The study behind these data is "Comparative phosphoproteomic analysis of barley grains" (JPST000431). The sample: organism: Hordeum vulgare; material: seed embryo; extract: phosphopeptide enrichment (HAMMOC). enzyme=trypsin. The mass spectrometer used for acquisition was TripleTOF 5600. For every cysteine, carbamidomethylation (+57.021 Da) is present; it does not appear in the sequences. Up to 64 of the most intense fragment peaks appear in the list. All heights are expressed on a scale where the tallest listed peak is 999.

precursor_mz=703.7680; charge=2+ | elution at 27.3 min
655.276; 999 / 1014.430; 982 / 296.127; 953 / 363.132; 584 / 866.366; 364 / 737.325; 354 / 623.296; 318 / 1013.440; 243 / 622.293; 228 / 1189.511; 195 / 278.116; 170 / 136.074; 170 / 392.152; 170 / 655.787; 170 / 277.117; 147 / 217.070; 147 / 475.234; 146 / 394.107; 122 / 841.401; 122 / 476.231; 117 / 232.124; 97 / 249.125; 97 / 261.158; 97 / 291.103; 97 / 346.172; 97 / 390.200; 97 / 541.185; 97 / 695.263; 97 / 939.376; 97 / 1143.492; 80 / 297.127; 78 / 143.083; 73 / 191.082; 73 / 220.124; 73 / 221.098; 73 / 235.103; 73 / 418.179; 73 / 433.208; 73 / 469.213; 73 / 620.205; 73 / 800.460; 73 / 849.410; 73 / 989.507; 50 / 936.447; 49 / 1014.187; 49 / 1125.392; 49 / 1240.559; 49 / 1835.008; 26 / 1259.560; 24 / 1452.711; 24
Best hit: S[Phospho]PEFEDFENGR - 0.99
Molecular formula: C57H80N15O25P; Share of listed intensity explained: 28%; Cleavages seen: 5 of 10; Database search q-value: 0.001
Marked peaks:
296.127  b3-98
394.107  b3
475.234  y4
622.293  y5
695.263  precursor-17^2
737.325  y6
866.366  y7
1013.440  y8